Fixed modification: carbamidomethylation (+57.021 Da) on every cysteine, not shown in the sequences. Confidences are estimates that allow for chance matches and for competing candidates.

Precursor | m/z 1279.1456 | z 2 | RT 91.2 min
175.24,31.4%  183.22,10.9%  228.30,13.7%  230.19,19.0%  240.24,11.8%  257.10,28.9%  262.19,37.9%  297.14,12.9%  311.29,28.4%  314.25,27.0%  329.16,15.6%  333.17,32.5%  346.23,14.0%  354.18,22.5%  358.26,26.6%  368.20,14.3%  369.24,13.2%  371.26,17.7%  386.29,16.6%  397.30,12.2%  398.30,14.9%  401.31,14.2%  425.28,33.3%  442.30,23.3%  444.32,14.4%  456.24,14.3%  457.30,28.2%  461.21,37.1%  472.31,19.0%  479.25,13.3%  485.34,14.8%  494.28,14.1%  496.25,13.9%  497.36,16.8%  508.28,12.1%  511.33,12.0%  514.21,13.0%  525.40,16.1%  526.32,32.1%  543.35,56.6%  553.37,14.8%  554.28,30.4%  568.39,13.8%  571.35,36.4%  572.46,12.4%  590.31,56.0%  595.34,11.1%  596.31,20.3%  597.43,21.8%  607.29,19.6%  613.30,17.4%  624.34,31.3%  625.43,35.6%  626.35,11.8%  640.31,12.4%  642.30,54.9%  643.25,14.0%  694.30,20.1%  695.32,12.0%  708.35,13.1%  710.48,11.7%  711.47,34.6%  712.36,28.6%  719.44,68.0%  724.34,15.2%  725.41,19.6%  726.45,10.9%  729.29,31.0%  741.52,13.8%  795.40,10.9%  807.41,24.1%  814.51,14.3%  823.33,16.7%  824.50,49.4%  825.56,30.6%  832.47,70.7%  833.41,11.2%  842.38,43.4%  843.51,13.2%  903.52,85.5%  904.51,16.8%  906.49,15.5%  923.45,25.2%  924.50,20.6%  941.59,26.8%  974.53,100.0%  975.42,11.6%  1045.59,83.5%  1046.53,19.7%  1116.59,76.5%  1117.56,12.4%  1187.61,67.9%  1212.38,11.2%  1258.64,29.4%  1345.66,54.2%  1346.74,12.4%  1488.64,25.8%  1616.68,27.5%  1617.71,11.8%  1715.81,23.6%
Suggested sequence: VTQQNASLVQE(me)SAAAAAALEEQASR (90%)
Elemental formula: C105H177N33O41; Calculated mass: 2556.2780 Da; Mass error: -0.5 ppm; Explained intensity: 61%; Bonds covered: 22 of 24; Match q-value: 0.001
Interpreted peaks: 175.24 (y1); 262.19 (y2); 333.17 (y3); 461.21 (y4); 590.31 (y5); 719.44 (y6); 832.47 (y7); 903.52 (y8); 974.53 (y9); 1045.59 (y10); 1116.59 (y11); 1187.61 (y12); 1258.64 (y13); 1345.66 (y14); 1488.64 (y15); 1616.68 (y16); 1715.81 (y17); 329.16 (b3); 457.30 (b4); 571.35 (b5); 642.30 (b6); 729.29 (b7); 842.38 (b8); 941.59 (b9); 183.22 (b2-H2O); 311.29 (b3-H2O); 553.37 (b5-H2O); 554.28 (b5-NH3); 624.34 (b6-H2O); 824.50 (b8-H2O); 923.45 (b9-H2O); 543.35 (a5); 814.51 (a8); 572.46 (b5 M+1); 643.25 (b6 M+1); 825.56 (b8-H2O M+1); 833.41 (y7 M+1); 843.51 (b8 M+1); 904.51 (y8 M+1); 975.42 (y9 M+1); 1046.53 (y10 M+1); 1117.56 (y11 M+1); 1346.74 (y14 M+1); 1617.71 (y16 M+1)

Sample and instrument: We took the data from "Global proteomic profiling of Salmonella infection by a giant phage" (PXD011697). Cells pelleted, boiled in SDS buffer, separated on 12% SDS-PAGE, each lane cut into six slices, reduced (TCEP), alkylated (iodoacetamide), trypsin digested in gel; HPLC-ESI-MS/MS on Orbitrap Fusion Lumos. The sample: organism: Salmonella enterica serovar Typhimurium; material: cells; medium: M9CA medium with glucose. The digest was prepared with trypsin. Instrument: Orbitrap Fusion Lumos. Low-resolution MS/MS; allow 0.5 m/z on fragment masses.